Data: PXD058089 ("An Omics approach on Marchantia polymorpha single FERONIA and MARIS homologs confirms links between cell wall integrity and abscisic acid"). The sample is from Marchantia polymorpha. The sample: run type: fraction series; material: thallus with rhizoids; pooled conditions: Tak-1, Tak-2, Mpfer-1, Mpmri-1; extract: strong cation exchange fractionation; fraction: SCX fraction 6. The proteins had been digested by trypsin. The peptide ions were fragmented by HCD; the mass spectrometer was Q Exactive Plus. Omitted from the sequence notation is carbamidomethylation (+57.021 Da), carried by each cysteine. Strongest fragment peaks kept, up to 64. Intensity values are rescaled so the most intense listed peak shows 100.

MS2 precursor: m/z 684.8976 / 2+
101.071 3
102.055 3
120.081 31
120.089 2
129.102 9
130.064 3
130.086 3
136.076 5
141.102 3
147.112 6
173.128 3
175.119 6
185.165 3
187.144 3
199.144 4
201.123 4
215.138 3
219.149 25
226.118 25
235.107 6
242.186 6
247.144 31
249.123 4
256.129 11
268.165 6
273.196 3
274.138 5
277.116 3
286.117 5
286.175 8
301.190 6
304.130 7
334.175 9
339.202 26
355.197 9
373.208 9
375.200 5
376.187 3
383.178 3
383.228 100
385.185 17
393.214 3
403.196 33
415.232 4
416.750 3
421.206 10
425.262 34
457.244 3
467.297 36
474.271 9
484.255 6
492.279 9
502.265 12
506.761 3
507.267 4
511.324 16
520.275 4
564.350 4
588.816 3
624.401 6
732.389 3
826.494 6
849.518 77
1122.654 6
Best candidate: VFSSVPQLKPPGL
Confidence in the match: very strong
Modifications: none
Formula: C65H105N15O17
Mass error: -0.5 ppm
Matched intensity: 76%
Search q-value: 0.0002
Source protein: Tocopherol cyclase (AXG93_1276s1130, A0A176WFK2)
Organism: Marchantia polymorpha
Observed mass: 1367.781 Da
Stretches of unproven order: V1-F2, P6-Q7, P11-L13
Peak identities: 286.175 [y_3], 383.228 [y_4], 511.324 [y_5], 624.401 [y_6], 849.518 [y_8], 425.262 [y_8²⁺], 1122.654 [y_11], 247.144 [b_2], 334.175 [b_3], 421.206 [b_4], 520.275 [b_5], 268.165 [y_3-H2O], 416.750 [y_8-NH3²⁺], 403.196 [b_4-H2O], 502.265 [b_5-H2O], 219.149 [a_2], 393.214 [a_4], 492.279 [a_5], 226.118 [internal PQ], 235.107 [internal FS], 242.186 [internal LK], 256.129 [internal SSV-H2O], 274.138 [internal SSV], 339.202 [internal PQL], 467.297 [internal PQLK], 564.350 [internal PQLKP], 101.071 [imm. Q], 120.081 [imm. F]